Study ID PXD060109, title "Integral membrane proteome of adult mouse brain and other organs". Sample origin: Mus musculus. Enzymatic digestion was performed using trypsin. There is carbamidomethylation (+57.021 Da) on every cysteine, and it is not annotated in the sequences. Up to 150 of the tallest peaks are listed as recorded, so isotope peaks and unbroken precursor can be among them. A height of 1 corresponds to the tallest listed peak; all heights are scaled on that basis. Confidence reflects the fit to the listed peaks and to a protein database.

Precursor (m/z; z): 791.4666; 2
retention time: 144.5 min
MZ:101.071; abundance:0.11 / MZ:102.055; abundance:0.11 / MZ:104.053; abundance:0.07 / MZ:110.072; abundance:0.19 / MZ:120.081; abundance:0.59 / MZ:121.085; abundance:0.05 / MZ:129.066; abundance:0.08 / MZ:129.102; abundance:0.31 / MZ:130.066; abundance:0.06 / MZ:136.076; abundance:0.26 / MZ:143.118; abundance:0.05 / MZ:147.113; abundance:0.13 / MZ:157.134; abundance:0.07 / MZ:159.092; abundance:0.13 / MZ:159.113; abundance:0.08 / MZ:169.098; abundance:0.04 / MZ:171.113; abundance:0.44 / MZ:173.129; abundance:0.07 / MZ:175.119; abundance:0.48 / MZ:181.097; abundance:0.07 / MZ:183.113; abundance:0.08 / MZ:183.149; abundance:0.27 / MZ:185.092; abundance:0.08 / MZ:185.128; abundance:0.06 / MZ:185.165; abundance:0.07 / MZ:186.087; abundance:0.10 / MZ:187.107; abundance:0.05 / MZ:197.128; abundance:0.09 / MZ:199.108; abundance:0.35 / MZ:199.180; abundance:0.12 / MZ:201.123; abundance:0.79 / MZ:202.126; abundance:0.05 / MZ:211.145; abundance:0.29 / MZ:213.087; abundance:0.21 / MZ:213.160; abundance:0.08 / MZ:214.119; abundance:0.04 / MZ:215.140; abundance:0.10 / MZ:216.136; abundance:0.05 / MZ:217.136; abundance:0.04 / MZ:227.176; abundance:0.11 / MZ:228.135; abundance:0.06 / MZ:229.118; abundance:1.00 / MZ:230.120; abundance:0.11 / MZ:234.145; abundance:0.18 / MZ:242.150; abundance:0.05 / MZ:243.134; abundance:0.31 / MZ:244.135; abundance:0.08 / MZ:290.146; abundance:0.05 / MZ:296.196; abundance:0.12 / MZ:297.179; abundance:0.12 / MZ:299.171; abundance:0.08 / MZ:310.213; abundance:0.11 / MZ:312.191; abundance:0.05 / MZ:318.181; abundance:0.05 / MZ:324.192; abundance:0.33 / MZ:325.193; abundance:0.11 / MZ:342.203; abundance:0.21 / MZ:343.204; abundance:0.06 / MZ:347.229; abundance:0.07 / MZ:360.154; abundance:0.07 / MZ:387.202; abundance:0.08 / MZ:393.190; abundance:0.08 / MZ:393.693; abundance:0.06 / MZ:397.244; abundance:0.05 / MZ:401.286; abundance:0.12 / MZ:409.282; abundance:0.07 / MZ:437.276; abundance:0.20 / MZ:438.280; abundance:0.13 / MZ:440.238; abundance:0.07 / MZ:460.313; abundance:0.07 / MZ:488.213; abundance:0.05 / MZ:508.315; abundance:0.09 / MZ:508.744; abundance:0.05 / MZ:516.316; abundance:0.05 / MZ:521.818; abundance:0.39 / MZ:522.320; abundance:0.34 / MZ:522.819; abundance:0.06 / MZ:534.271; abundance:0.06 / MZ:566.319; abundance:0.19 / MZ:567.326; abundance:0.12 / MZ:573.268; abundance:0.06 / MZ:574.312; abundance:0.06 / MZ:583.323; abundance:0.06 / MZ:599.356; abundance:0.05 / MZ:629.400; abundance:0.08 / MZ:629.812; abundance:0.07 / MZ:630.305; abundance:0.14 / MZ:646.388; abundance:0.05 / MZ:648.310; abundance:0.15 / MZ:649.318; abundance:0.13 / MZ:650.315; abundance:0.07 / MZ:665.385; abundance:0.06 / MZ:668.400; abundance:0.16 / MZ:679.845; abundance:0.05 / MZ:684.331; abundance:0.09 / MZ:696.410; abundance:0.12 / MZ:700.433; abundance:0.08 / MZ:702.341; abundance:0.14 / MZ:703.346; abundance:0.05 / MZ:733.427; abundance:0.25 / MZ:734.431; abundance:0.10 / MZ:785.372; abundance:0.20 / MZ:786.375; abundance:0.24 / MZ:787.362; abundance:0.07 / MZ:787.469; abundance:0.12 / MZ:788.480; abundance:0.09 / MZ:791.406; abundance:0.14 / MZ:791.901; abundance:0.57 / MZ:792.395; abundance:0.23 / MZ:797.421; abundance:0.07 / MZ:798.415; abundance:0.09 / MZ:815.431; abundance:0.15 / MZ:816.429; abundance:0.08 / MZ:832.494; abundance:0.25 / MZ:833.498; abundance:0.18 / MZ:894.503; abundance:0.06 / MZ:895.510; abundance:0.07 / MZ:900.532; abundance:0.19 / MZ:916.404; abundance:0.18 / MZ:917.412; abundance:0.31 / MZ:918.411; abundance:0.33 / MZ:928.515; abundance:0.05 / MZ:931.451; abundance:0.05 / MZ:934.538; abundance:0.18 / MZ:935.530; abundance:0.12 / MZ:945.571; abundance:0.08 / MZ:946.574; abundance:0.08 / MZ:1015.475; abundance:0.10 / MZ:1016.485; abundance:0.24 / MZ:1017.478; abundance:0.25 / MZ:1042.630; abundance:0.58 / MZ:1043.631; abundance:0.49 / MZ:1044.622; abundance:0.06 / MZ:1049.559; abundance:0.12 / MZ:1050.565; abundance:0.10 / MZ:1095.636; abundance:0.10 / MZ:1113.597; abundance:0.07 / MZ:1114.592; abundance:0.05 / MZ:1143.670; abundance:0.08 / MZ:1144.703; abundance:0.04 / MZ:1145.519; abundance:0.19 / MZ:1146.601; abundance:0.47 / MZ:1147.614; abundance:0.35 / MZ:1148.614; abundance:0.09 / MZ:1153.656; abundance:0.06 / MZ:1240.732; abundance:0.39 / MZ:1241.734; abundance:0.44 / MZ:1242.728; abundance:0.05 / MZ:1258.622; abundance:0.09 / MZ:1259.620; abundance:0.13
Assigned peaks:
147.113,y1+
234.145,y2+
347.229,y3+
460.313,y4+
646.388,y5+
733.427,y6+
832.494,y7+
945.571,y8+
1042.630,y9+
521.818,y9++
1143.670,y10+
1240.732,y11+
229.118,b2+
342.203,b3+
129.102,y1-H2O+
216.136,y2-H2O+
668.400,y12-H2O++
324.192,b3-H2O+
201.123,a2+
310.213,internal PIV
312.191,internal LPT
387.202,internal SWL
397.244,internal PIVS
508.315,internal PTPIV
583.323,internal PIVSW
696.410,internal PIVSWL
159.092,imm. W
202.126,a2+ isotope
230.120,b2+ isotope
325.193,b3-H2O+ isotope
343.204,b3+ isotope
522.320,y9++ isotope
522.819,y9++ 2nd isotope
734.431,y6+ isotope
833.498,y7+ isotope
946.574,y8+ isotope
1043.631,y9+ isotope
1241.734,y11+ isotope
1242.728,y11+ 2nd isotope
Proposed peptides: {"N(deam)LLPTPIVSWLISK": 0.98}
Mods: deamidation on N1 | Molecular formula: C76H124N16O20 | Calculated monoisotopic mass: 1580.9178 Da | Precursor error: +0.5 ppm | Share of listed intensity explained: 36% | Backbone bonds with an ion: 12 of 13 | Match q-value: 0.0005 | Protein: Flavin-containing monooxygenase 1 (Fmo1, P50285) | Species: Mus musculus